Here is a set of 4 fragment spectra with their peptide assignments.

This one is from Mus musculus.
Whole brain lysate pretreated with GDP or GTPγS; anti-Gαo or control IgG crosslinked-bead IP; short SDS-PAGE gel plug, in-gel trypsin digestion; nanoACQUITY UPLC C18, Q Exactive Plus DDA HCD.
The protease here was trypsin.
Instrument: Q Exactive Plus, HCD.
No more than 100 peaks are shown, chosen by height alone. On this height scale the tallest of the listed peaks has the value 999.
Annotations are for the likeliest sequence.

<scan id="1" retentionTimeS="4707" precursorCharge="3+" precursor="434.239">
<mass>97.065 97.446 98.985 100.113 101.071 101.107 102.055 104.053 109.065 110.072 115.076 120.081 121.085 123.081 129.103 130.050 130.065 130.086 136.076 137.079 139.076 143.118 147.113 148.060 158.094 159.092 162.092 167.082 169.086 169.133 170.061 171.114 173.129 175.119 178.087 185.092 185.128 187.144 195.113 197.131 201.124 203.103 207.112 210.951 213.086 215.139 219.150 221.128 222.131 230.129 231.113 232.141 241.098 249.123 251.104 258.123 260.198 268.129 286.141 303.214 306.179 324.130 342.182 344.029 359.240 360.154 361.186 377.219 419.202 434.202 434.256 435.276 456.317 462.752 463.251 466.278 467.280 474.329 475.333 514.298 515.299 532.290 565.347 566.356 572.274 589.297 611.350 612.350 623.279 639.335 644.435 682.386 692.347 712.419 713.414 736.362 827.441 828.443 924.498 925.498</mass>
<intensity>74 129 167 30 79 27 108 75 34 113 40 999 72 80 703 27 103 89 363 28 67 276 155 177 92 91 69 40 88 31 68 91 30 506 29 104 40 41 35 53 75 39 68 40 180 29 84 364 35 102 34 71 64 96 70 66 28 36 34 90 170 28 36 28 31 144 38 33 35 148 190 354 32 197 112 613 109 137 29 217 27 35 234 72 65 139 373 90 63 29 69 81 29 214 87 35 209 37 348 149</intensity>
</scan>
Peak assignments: F immonium at 120.08 | y3 at 466.28 | y1 at 175.12 | Y immonium at 136.08 | y7 at 924.50 | y4 at 565.35 | y5 at 712.42 | y6 at 827.44 | y7²⁺ at 462.75 | y7 iso1 at 925.50 | internal-FPD at 360.15 | b5 at 589.30 | y7²⁺ iso1 at 463.25 | y3 iso1 at 467.28 | y1-NH3 at 158.09 | y2 at 303.21 | F immonium iso1 at 121.09 | y4 iso1 at 566.36 | b5-NH3 at 572.27 | y6 iso1 at 828.44 | b6 at 736.36 | b3 at 377.22 | Y immonium iso1 at 137.08 | a1 at 101.11
Rank 1: KTFPDFVYKR, 99%
Molecular formula: C63H93N15O15
Monoisotopic mass: 1299.6976 Da
Bonds covered: 7 of 9
Protein's organism: Mus musculus

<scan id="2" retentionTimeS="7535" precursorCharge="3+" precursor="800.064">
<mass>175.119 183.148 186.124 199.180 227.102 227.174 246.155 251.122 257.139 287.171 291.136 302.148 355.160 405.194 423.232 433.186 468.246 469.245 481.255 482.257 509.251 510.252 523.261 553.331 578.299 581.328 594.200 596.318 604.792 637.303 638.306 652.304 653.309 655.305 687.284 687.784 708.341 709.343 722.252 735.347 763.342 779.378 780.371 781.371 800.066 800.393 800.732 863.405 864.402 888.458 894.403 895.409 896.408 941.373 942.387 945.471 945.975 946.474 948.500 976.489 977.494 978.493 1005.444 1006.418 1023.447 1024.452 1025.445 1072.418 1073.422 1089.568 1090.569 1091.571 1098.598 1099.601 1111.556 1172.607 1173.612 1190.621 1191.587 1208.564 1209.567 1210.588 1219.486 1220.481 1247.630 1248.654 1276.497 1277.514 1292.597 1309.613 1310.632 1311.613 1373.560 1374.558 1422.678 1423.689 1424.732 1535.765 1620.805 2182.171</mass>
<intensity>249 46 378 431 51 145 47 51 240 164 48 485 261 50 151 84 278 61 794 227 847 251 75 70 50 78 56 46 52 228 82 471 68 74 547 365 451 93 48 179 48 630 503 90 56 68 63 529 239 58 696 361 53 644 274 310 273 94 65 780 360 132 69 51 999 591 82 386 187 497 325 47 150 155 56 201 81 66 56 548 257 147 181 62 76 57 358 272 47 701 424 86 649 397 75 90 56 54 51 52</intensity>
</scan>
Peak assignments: y9 at 1023.45 | b4 at 509.25 | a4 at 481.26 | b8 at 976.49 | y12 at 1309.61 | y8 at 894.40 | y7 at 779.38 | y9 iso1 at 1024.45 | y11 at 1208.56 | b7 at 863.41 | b9 at 1089.57 | y6 at 708.34 | internal-LI-CO at 199.18 | internal-GK at 186.12 | y8 iso1 at 895.41 | b8 iso1 at 977.49 | b9 iso1 at 1090.57 | y17²⁺ at 945.47 | internal-PEQL at 468.25 | y17²⁺ iso1 at 945.98 | b3-NH3 at 355.16 | y11 iso1 at 1209.57 | b4 iso1 at 510.25 | y1 at 175.12 | b7 iso1 at 864.40 | y5 at 637.30 | a4 iso1 at 482.26 | b10-H2O at 1172.61 | b6 at 735.35 | internal-TGK at 287.17 | internal-LI at 227.17 | b8 iso2 at 978.49 | y17²⁺ iso2 at 946.47 | y6 iso1 at 709.34 | y13 iso1 at 1423.69 | y5 iso1 at 638.31 | b10-H2O iso1 at 1173.61 | internal-PEQLI at 581.33 | b11 at 1247.63 | y4 at 523.26 | y13 at 1422.68 | y12²⁺ at 655.31 | y9-H2O at 1005.44 | prec³⁺ iso1 at 800.39 | b10 at 1190.62 | prec³⁺ iso2 at 800.73 | internal-PEQL iso1 at 469.25 | prec³⁺ at 800.07 | y14 at 1535.77 | y8 iso2 at 896.41 | y11²⁺ at 604.79 | y9-NH3 at 1006.42 | internal-PE at 227.10 | y12-NH3 at 1292.60 | y2 at 246.16 | b9 iso2 at 1091.57
Rank 1: [Gln->pyro-Glu]-QLFHPEQLITGKEDAANNYAR, 99%
Molecular formula: C106H160N30O34
Monoisotopic mass: 2397.1713 Da
Bonds covered: 15 of 20

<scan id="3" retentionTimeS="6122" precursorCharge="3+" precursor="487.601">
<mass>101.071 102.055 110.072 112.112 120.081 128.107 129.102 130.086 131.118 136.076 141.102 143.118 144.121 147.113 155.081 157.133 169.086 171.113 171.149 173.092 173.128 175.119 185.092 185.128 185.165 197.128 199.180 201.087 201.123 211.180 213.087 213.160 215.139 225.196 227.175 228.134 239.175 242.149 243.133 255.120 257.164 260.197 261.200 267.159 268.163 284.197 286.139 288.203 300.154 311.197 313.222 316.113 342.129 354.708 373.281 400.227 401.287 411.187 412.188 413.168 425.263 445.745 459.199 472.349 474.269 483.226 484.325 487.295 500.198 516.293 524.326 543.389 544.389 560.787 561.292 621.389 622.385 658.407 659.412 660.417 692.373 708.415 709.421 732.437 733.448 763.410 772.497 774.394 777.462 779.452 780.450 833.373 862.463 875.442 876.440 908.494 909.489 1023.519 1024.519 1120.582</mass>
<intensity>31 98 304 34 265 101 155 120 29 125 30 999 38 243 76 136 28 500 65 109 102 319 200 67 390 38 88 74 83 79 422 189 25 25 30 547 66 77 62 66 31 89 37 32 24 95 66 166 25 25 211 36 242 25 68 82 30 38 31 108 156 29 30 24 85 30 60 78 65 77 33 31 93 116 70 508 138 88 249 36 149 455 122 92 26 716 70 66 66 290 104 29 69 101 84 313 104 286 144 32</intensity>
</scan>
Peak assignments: a2 at 143.12 | b3 at 228.13 | y5 at 621.39 | b2 at 171.11 | y6 at 708.42 | internal-PD at 213.09 | y1 at 175.12 | y8 at 908.49 | H immonium at 110.07 | y7 at 779.45 | y9 at 1023.52 | internal-PDE at 342.13 | internal-SP at 185.09 | y2 at 288.20 | y3 at 425.26 | y9 iso1 at 1024.52 | y6 iso1 at 709.42 | y10²⁺ at 560.79 | internal-EA-CO at 173.09 | internal-PDEA at 413.17 | y8 iso1 at 909.49 | y7 iso1 at 780.45 | E immonium at 102.06 | internal-LGL at 284.20 | internal-EA at 201.09 | y10²⁺ iso1 at 561.29 | internal-PDEAS at 500.20 | a2 iso1 at 144.12 | internal-PV at 197.13 | internal-DEA at 316.11 | y4 at 524.33 | y10 at 1120.58 | y8-H2O²⁺ at 445.75 | y6²⁺ at 354.71 | y5²⁺ at 311.20 | internal-GLP at 268.16
Rank 1: GLGLPDEASPVHLR, 99%
Molecular formula: C64H105N19O20
Monoisotopic mass: 1459.7783 Da
Bonds covered: 12 of 13
Protein's organism: Mus musculus

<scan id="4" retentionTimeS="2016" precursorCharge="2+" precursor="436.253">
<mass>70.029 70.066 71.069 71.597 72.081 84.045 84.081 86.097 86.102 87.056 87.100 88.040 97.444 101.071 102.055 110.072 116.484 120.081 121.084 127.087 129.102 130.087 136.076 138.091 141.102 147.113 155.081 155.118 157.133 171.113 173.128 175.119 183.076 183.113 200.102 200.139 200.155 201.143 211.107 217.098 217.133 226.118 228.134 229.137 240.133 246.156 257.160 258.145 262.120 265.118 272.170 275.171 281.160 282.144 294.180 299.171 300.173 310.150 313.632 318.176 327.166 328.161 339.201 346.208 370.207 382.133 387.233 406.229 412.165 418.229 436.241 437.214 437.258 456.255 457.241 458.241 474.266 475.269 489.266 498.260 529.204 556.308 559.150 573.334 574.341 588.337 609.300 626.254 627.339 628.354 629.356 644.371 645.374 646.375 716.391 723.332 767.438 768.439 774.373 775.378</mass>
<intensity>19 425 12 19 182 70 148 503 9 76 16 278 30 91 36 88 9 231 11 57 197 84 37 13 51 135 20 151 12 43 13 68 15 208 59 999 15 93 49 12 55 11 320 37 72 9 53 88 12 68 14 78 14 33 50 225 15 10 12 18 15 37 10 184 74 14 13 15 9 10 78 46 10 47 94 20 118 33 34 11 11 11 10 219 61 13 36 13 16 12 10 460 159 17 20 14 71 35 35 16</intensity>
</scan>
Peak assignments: a2 at 200.14 | L/I immonium at 86.10 | y6 at 644.37 | b2 at 228.13 | b3 at 299.17 | y5 at 573.33 | y1-H2O at 129.10 | y3 at 346.21 | V immonium at 72.08 | y6 iso1 at 645.37 | K-NH3 immonium at 84.08 | y1 at 147.11 | y4 at 474.27 | y4-NH3 at 457.24 | a2 iso1 at 201.14 | Q immonium at 101.07 | y2-NH3 at 258.15 | y1-NH3 at 130.09 | y2 at 275.17 | a1 at 87.06 | internal-AVQA at 370.21 | Q-NH3 immonium at 84.05 | y5 iso1 at 574.34 | internal-QA at 200.10 | y2-H2O at 257.16 | b2-NH3 at 211.11 | y4-H2O at 456.26 | internal-AV at 171.11 | internal-QAQ at 328.16 | b2 iso1 at 229.14 | y4 iso1 at 475.27 | b3-NH3 at 282.14 | y4-NH3 iso1 at 458.24 | y6 iso2 at 646.38 | y6-NH3 at 627.34 | L/I immonium iso1 at 87.10 | b3 iso1 at 300.17 | b3-H2O at 281.16 | y5-NH3 at 556.31
Rank 1: NLAVQAQK, 99%
Molecular formula: C37H66N12O12
Monoisotopic mass: 870.4923 Da
Bonds covered: 6 of 7
Protein's organism: Mus musculus